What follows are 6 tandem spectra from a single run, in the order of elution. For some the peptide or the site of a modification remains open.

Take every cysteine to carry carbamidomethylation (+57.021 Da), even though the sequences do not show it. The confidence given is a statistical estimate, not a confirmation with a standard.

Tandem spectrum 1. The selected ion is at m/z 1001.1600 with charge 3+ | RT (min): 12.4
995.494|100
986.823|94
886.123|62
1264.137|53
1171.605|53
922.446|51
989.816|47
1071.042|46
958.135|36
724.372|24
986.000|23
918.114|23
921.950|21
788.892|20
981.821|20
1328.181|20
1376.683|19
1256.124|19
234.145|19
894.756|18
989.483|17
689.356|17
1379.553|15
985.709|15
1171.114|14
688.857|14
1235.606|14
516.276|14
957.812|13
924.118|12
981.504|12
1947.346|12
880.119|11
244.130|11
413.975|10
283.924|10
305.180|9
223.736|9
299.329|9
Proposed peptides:
#1 [Carbamyl]-STDKGESLGIKHEEAPGHRPTTNPNASK (high)
Theoretical neutral mass: 3000.4649 Da
Source protein: Cysteine and glycine-rich protein 1 (CSRP1, P21291)
Position in protein: 81-108
Protein's organism: Homo sapiens
Explained peaks:
995.494|100 <precursor-NH3+++>
986.823|94 <none>
886.123|62 <none>
1264.137|53 <y24++>
1171.605|53 <none>
922.446|51 <none>
989.816|47 <none>
1071.042|46 <y20++>
958.135|36 <none>
724.372|24 <y14++>
986.000|23 <y18++>
918.114|23 <none>
921.950|21 <y17++>
788.892|20 <y15++>
981.821|20 <none>
1328.181|20 <y25++>
1376.683|19 <y13+>
1256.124|19 <none>
234.145|19 <y2+>
894.756|18 <none>
989.483|17 <none>
689.356|17 <y13++ isotope>
1379.553|15 <none>
985.709|15 <none>
1171.114|14 <y22++>
688.857|14 <y13++>
1235.606|14 <y23++>
516.276|14 <y5+>
957.812|13 <y27+++>
924.118|12 <none>
981.504|12 <none>
1947.346|12 <none>
880.119|11 <none>
244.130|11 <internal-DK>
413.975|10 <none>
283.924|10 <none>
305.180|9 <y3+>
223.736|9 <none>
299.329|9 <none>

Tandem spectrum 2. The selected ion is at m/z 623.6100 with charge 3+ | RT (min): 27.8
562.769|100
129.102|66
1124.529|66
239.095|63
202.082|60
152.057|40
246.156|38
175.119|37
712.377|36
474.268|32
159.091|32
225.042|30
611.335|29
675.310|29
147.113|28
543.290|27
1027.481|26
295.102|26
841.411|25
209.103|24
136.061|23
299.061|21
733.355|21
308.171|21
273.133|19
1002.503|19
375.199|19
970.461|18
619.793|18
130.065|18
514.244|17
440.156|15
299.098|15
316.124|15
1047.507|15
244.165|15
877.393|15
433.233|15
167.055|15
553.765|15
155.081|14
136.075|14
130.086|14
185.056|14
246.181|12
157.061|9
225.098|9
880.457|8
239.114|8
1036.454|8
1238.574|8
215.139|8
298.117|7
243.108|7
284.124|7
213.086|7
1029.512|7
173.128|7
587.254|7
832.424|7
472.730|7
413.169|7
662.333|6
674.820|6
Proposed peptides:
#1 SNNWQ[Deamidated]NPGEETHVEAR (high)
Theoretical neutral mass: 1867.8085 Da
Source protein: Adipocyte enhancer-binding protein 1 (AEBP1, Q8IUX7)
Position in protein: 203-218
Protein's organism: Homo sapiens
Explained peaks:
562.769|100 <y10++>
129.102|66 <none>
1124.529|66 <y10+>
239.095|63 <none>
202.082|60 <b2+>
152.057|40 <none>
246.156|38 <y2+>
175.119|37 <y1+>
712.377|36 <y6+>
474.268|32 <y4+>
159.091|32 <W immonium>
225.042|30 <none>
611.335|29 <none>
675.310|29 <y12-H2O++>
147.113|28 <none>
543.290|27 <none>
1027.481|26 <y9+>
295.102|26 <none>
841.411|25 <y7+>
209.103|24 <none>
136.061|23 <none>
299.061|21 <none>
733.355|21 <none>
308.171|21 <none>
273.133|19 <none>
1002.503|19 <none>
375.199|19 <y3+>
970.461|18 <y8+>
619.793|18 <y11++>
130.065|18 <none>
514.244|17 <y9++>
440.156|15 <none>
299.098|15 <b3-NH3+>
316.124|15 <b3+>
1047.507|15 <none>
244.165|15 <none>
877.393|15 <none>
433.233|15 <none>
167.055|15 <none>
553.765|15 <y10-H2O++>
155.081|14 <internal-PG>
136.075|14 <none>
130.086|14 <none>
185.056|14 <b2-NH3+>
246.181|12 <none>
157.061|9 <none>
225.098|9 <none>
880.457|8 <none>
239.114|8 <internal-TH>
1036.454|8 <none>
1238.574|8 <y11+>
215.139|8 <none>
298.117|7 <b3-H2O+>
243.108|7 <none>
284.124|7 <internal-PGE>
213.086|7 <none>
1029.512|7 <none>
173.128|7 <none>
587.254|7 <none>
832.424|7 <none>
472.730|7 <none>
413.169|7 <internal-PGEE>
662.333|6 <none>
674.820|6 <none>

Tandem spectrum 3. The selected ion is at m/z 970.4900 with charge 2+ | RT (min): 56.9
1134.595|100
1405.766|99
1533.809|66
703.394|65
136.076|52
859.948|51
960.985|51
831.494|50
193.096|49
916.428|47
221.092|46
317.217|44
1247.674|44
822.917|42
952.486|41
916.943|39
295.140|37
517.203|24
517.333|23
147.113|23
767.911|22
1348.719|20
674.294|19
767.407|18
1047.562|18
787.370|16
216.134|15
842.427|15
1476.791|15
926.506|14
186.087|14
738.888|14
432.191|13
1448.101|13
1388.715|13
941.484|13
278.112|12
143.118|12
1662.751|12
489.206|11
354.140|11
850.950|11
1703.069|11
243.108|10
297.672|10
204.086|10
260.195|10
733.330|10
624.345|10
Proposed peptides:
#1 GYGQGAGTLSTDKGESLGIK picked at isotope +1 (high)
Theoretical neutral mass: 1937.9694 Da
Source protein: Cysteine and glycine-rich protein 1 (CSRP1, P21291)
Position in protein: 72-91
Protein's organism: Homo sapiens
Explained peaks:
1134.595|100 <y11+>
1405.766|99 <y14+>
1533.809|66 <y16+>
703.394|65 <y7+>
136.076|52 <Y immonium>
859.948|51 <y18++>
960.985|51 <precursor-H2O++>
831.494|50 <y8+>
193.096|49 <a2+>
916.428|47 <none>
221.092|46 <b2+>
317.217|44 <y3+>
1247.674|44 <y12+>
822.917|42 <y17-NH3++>
952.486|41 <none>
916.943|39 <none>
295.140|37 <none>
517.203|24 <b6-NH3+>
517.333|23 <y5+>
147.113|23 <y1+>
767.911|22 <y16++ isotope>
1348.719|20 <y13+>
674.294|19 <b8-H2O+>
767.407|18 <y16++>
1047.562|18 <y10+>
787.370|16 <b9-H2O+>
216.134|15 <none>
842.427|15 <none>
1476.791|15 <y15+>
926.506|14 <none>
186.087|14 <internal-GQ>
738.888|14 <y15++>
432.191|13 <none>
1448.101|13 <none>
1388.715|13 <y14-NH3+>
941.484|13 <y19++>
278.112|12 <b3+>
143.118|12 <none>
1662.751|12 <b18-NH3+>
489.206|11 <none>
354.140|11 <none>
850.950|11 <y18-H2O++>
1703.069|11 <none>
243.108|10 <internal-GQG>
297.672|10 <none>
204.086|10 <none>
260.195|10 <y2+>
733.330|10 <none>
624.345|10 <y12++>

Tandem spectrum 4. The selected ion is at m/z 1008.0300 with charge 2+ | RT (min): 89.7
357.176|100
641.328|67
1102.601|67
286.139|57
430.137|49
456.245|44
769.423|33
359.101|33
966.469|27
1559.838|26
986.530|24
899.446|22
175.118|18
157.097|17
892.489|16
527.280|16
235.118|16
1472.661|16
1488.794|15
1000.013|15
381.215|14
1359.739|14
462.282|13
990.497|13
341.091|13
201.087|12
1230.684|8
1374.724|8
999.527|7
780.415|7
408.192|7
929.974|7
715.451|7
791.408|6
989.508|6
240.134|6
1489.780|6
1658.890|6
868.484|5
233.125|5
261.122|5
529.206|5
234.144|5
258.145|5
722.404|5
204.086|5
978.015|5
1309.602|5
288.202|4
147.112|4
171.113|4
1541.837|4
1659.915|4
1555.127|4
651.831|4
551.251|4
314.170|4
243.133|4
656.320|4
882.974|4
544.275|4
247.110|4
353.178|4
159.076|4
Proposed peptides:
#1 [Carbamyl]-LEAVAEEKPHVKPYFSK (very high)
Theoretical neutral mass: 2014.0524 Da
Source protein: Myosin light chain kinase, smooth muscle (MYLK, Q15746)
Position in protein: 1797-1813
Protein's organism: Homo sapiens
Explained peaks:
357.176|100 <b3+>
641.328|67 <y5+>
1102.601|67 <y9+>
286.139|57 <b2+>
430.137|49 <none>
456.245|44 <b4+>
769.423|33 <y6+>
359.101|33 <none>
966.469|27 <none>
1559.838|26 <y13+>
986.530|24 <none>
899.446|22 <none>
175.118|18 <none>
157.097|17 <b1+>
892.489|16 <none>
527.280|16 <b5+>
235.118|16 <internal-PH>
1472.661|16 <none>
1488.794|15 <y12+>
1000.013|15 <none>
381.215|14 <y3+>
1359.739|14 <y11+>
462.282|13 <internal-KPHV>
990.497|13 <none>
341.091|13 <none>
201.087|12 <internal-EA>
1230.684|8 <y10+>
1374.724|8 <b12+>
999.527|7 <precursor-NH3++>
780.415|7 <y13++>
408.192|7 <internal-PYF>
929.974|7 <y16++>
715.451|7 <none>
791.408|6 <none>
989.508|6 <none>
240.134|6 <none>
1489.780|6 <none>
1658.890|6 <y14+>
868.484|5 <y7+>
233.125|5 <none>
261.122|5 <internal-PY>
529.206|5 <none>
234.144|5 <y2+>
258.145|5 <a2+>
722.404|5 <none>
204.086|5 <none>
978.015|5 <none>
1309.602|5 <none>
288.202|4 <none>
147.112|4 <y1+>
171.113|4 <internal-AV>
1541.837|4 <none>
1659.915|4 <none>
1555.127|4 <none>
651.831|4 <none>
551.251|4 <none>
314.170|4 <none>
243.133|4 <none>
656.320|4 <b6+>
882.974|4 <none>
544.275|4 <y4+>
247.110|4 <none>
353.178|4 <none>
159.076|4 <none>

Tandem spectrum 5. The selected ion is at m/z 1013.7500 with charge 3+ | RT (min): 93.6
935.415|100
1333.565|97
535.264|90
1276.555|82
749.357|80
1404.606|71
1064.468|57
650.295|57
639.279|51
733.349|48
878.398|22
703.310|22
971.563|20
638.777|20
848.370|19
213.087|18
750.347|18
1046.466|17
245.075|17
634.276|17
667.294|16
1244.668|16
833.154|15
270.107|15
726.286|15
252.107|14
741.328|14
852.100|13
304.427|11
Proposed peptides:
#1 DENKFVDEEDGGDGQAGPDEGEVDSCLR (high)
Theoretical neutral mass: 3038.2319 Da
Source protein: Actin-related protein 2/3 complex subunit 5 (ARPC5, O15511)
Position in protein: 20-47
Protein's organism: Homo sapiens
Explained peaks:
935.415|100 <y8+>
1333.565|97 <y12+>
535.264|90 <y4+>
1276.555|82 <y11+>
749.357|80 <y6+>
1404.606|71 <y13+>
1064.468|57 <y9+>
650.295|57 <y5+>
639.279|51 <none>
733.349|48 <b6+>
878.398|22 <y7+>
703.310|22 <none>
971.563|20 <none>
638.777|20 <y11++>
848.370|19 <b7+>
213.087|18 <internal-PD>
750.347|18 <none>
1046.466|17 <y9-H2O+>
245.075|17 <b2+>
634.276|17 <b5+>
667.294|16 <y12++>
1244.668|16 <none>
833.154|15 <none>
270.107|15 <internal-GPD>
726.286|15 <none>
252.107|14 <none>
741.328|14 <none>
852.100|13 <none>
304.427|11 <none>

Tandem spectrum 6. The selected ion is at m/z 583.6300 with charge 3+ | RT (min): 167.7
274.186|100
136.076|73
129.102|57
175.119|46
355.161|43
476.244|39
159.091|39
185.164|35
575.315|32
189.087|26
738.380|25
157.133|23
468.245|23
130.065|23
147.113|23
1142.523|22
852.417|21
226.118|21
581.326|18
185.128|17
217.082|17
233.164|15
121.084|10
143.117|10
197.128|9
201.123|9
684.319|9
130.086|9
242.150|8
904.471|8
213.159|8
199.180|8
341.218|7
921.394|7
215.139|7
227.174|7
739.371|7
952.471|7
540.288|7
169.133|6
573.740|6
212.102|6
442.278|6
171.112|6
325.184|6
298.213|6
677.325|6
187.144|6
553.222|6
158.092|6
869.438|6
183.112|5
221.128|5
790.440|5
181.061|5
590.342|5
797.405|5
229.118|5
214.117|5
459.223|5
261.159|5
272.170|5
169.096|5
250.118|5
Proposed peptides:
#1 SEPQELLVN[Deamidated]YVSDVR (moderate)
#2 SEPQELLVNYVSDVR picked at isotope +1 (very low)
Source protein: Cell surface glycoprotein MUC18 (MCAM, P43121)
Position in protein: 333-347
Protein's organism: Homo sapiens
Explained peaks, assuming the first:
274.186|100 <y2+>
136.076|73 <Y immonium>
129.102|57 <none>
175.119|46 <y1+>
355.161|43 <internal-EPQ>
476.244|39 <y4+>
159.091|39 <none>
185.164|35 <none>
575.315|32 <y5+>
189.087|26 <a2+>
738.380|25 <y6+>
157.133|23 <none>
468.245|23 <internal-PQEL>
130.065|23 <none>
147.113|23 <none>
1142.523|22 <none>
852.417|21 <none>
226.118|21 <none>
581.326|18 <internal-PQELL>
185.128|17 <none>
217.082|17 <b2+>
233.164|15 <none>
121.084|10 <none>
143.117|10 <none>
197.128|9 <none>
201.123|9 <none>
684.319|9 <b6+>
130.086|9 <none>
242.150|8 <none>
904.471|8 <none>
213.159|8 <none>
199.180|8 <none>
341.218|7 <none>
921.394|7 <none>
215.139|7 <none>
227.174|7 <none>
739.371|7 <none>
952.471|7 <y8+>
540.288|7 <none>
169.133|6 <none>
573.740|6 <none>
212.102|6 <none>
442.278|6 <none>
171.112|6 <none>
325.184|6 <none>
298.213|6 <none>
677.325|6 <none>
187.144|6 <none>
553.222|6 <b5-H2O+>
158.092|6 <y1-NH3+>
869.438|6 <none>
183.112|5 <none>
221.128|5 <none>
790.440|5 <none>
181.061|5 <none>
590.342|5 <none>
797.405|5 <b7+>
229.118|5 <none>
214.117|5 <none>
459.223|5 <y4-NH3+>
261.159|5 <none>
272.170|5 <none>
169.096|5 <none>
250.118|5 <none>

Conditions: Source organism: Homo sapiens. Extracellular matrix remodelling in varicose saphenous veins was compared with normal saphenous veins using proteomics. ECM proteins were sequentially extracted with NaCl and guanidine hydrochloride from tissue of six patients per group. Sequential extraction of vein tissue: 0.5 M NaCl, 0.08% SDS, 4 M guanidine hydrochloride; in-solution tryptic digest; nanoLC-MS/MS on Q Exactive Plus, data-dependent acquisition. Conditions of this sample: material: saphenous vein tissue; clinical group: varicose vein; extract: 0.5 M NaCl extract. Frag. method: HCD.